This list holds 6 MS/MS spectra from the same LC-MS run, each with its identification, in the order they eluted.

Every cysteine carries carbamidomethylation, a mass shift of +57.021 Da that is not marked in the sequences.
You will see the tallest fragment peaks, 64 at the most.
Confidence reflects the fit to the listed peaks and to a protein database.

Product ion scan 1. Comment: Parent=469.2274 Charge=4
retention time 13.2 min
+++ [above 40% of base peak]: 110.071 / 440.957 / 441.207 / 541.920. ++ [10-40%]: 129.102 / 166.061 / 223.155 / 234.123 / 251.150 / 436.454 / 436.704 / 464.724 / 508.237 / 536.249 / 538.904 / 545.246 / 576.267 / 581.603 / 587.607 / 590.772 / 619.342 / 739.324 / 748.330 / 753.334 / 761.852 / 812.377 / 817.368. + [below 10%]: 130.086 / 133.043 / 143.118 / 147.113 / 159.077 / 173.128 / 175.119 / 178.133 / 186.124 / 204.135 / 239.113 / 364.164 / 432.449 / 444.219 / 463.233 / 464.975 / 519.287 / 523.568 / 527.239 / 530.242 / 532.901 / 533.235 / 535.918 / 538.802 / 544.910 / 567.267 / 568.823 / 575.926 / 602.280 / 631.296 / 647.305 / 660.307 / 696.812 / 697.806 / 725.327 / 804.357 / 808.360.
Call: IHTGERPFQCRQCGK
Est. probability: 99%
Elemental formula: C77H124N28O23S2
Bond coverage: 8 of 14
What each peak is:
- 110.071: imm H
- 129.102: y1-18
- 130.086: y1-17
- 133.043: imm C(cam)
- 147.113: y1
- 186.124: y2-18
- 204.135: y2
- 223.155: a2
- 251.150: b2
- 364.164: y3
- 440.957: y14^4
- 441.207: y14^4 iso1
- 444.219: int TGER
- 464.724: precursor-18^4
- 464.975: precursor-17^4
- 508.237: y12^3
- 541.920: y13^3
- 587.607: y14^3
- 590.772: y9^2
- 631.296: y5-17
- 660.307: y10-17^2
- 753.334: y12-17^2
- 761.852: y12^2
- 808.360: y6
- 812.377: y13^2

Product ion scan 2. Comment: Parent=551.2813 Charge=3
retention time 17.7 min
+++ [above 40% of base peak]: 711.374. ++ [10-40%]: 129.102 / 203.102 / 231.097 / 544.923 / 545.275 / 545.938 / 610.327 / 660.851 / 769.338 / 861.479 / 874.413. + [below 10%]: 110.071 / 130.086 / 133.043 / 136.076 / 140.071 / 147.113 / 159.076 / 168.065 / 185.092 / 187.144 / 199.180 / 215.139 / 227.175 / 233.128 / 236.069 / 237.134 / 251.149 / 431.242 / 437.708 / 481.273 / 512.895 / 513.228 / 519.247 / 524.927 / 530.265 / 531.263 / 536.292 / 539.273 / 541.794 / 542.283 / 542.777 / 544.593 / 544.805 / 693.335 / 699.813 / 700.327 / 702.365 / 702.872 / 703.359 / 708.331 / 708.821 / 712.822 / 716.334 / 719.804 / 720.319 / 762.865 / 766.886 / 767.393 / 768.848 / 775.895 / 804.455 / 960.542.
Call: TETTMQVGNSQTKVK
Est. probability: 99%
Elemental formula: C67H118N20O26S
Bond coverage: 9 of 14
What each peak is:
- 129.102: y1-18
- 130.086: y1-17
- 147.113: y1
- 203.102: a2
- 231.097: b2
- 431.242: y8^2
- 536.292: y10-17^2
- 544.805: y10^2
- 545.275: precursor-18^3
- 610.327: y11^2
- 660.851: y12^2
- 702.365: y13-18^2
- 702.872: y13-18^2 iso1
- 711.374: y13^2
- 766.886: y14-18^2
- 767.393: y14-18^2 iso1
- 775.895: y14^2
- 804.455: y7
- 861.479: y8
- 960.542: y9

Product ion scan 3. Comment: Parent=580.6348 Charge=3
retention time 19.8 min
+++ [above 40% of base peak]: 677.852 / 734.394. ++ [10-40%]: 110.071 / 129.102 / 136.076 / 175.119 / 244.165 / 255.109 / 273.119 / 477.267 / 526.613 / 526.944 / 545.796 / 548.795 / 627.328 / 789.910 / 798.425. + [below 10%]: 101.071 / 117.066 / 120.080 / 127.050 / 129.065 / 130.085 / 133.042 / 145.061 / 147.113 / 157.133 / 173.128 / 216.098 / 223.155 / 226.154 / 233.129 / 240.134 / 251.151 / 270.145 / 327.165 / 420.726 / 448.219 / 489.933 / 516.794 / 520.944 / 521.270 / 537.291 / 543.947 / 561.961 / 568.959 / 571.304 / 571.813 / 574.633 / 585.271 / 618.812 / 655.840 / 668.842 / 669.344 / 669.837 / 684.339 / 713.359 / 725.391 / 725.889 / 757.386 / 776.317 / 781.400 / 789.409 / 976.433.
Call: GSQLTYHLRVHSGER
Est. probability: 99%
Elemental formula: C74H118N26O23
Bond coverage: 11 of 14
What each peak is:
- 101.071: imm Q
- 110.071: imm H
- 117.066: a2
- 127.050: b2-18
- 136.076: imm Y
- 145.061: b2
- 175.119: y1
- 216.098: y4-17^2
- 223.155: int HL-28
- 251.151: int HL
- 255.109: b3-18
- 273.119: b3
- 420.726: y7^2
- 448.219: y4
- 477.267: y8^2
- 489.933: y12^3
- 545.796: y9^2
- 574.633: precursor-18^3
- 585.271: y5
- 618.812: y10-17^2
- 627.328: y10^2
- 668.842: y11-18^2
- 669.344: y11-17^2
- 677.852: y11^2
- 684.339: y6
- 725.391: y12-18^2
- 725.889: y12-18^2 iso1
- 734.394: y12^2
- 789.910: y13-17^2
- 798.425: y13^2

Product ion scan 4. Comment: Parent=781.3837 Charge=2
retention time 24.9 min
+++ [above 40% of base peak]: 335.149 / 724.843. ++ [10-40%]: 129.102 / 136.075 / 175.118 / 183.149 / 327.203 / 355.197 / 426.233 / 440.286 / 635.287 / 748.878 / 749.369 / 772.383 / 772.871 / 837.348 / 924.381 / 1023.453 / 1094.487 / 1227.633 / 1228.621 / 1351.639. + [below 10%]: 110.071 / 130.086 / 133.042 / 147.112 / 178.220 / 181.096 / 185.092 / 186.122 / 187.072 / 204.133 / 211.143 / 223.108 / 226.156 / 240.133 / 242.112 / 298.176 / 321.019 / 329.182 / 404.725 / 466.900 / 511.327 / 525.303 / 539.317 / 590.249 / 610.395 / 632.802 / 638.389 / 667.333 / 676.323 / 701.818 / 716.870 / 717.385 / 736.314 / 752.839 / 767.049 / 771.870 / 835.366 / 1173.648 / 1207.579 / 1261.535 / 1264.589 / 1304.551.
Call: LPSGLAVSSDKGDCR
Est. probability: 99%
Elemental formula: C63H108N20O24S
Bond coverage: 11 of 14
What each peak is:
- 133.042: imm C(cam)
- 175.118: y1
- 183.149: a2
- 185.092: int PS
- 186.122: int KG
- 211.143: b2
- 242.112: int PSG
- 298.176: b3
- 327.203: a4
- 329.182: int SGLA
- 335.149: y2
- 355.197: b4
- 426.233: int PSGLA
- 511.327: a6
- 525.303: int PSGLAV
- 539.317: b6
- 610.395: a7
- 632.802: y12^2
- 635.287: y5
- 638.389: b7
- 676.323: y13^2
- 724.843: y14^2
- 772.383: precursor-18^2
- 772.871: precursor-17^2
- 837.348: y7
- 924.381: y8
- 1023.453: y9
- 1094.487: y10
- 1207.579: y11
- 1227.633: b13
- 1264.589: y12
- 1351.639: y13

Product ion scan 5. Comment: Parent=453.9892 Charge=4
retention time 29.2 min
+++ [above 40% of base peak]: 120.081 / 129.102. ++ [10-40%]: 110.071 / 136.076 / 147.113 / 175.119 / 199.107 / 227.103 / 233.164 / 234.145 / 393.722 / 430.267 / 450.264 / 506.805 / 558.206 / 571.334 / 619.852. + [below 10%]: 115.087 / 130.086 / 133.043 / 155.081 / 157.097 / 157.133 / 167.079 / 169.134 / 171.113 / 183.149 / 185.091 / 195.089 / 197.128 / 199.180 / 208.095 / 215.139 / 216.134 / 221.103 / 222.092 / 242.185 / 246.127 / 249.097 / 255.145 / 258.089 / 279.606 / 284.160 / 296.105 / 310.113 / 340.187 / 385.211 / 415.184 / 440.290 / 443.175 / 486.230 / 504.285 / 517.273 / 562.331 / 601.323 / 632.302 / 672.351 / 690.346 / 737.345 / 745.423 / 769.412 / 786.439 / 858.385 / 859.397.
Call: FLKPSVCYKMEPVSK
Est. probability: 90%
Elemental formula: C83H133N19O22S2
Bond coverage: 4 of 14
What each peak is:
- 120.081: imm F
- 129.102: y1-18
- 130.086: y1-17
- 133.043: imm C(cam)
- 136.076: imm Y
- 147.113: y1
- 216.134: y2-18
- 233.164: a2
- 234.145: y2
- 284.160: int PSV
- 430.267: y4
- 672.351: y6-18
- 690.346: y6

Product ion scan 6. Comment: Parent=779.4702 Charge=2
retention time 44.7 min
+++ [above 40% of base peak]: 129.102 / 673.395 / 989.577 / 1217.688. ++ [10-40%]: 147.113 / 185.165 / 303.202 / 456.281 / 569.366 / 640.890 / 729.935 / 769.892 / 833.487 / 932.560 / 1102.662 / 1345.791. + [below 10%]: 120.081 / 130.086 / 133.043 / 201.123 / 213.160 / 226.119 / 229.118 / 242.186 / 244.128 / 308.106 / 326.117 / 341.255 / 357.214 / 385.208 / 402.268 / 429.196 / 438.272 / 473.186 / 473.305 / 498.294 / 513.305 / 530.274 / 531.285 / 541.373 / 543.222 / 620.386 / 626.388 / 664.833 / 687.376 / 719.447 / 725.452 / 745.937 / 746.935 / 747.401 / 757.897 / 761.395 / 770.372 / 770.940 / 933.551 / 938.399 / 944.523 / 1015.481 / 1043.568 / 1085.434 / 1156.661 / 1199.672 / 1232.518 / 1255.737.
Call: VLKDLGVNVFAVGVK
Est. probability: 99%
Elemental formula: C73H124N18O19
Bond coverage: 12 of 14
What each peak is:
- 120.081: imm F
- 129.102: y1-18
- 130.086: y1-17
- 147.113: y1
- 185.165: a2
- 201.123: int DL-28
- 213.160: b2
- 229.118: int DL
- 242.186: int LK
- 244.128: int KD
- 303.202: y3
- 341.255: b3
- 357.214: int LKD
- 385.208: int DLGV
- 402.268: y4
- 438.272: b4-18
- 456.281: b4
- 473.305: y5
- 541.373: a5
- 569.366: b5
- 626.388: b6
- 673.395: y13^2
- 719.447: y7
- 725.452: b7
- 729.935: y14^2
- 833.487: y8
- 932.560: y9
- 989.577: y10
- 1102.662: y11
- 1156.661: b11
- 1199.672: y12-18
- 1217.688: y12
- 1255.737: b12
- 1345.791: y13

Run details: Experimental condition: run type: standard. Fragmented using HCD. Sample: chemically synthesised peptides.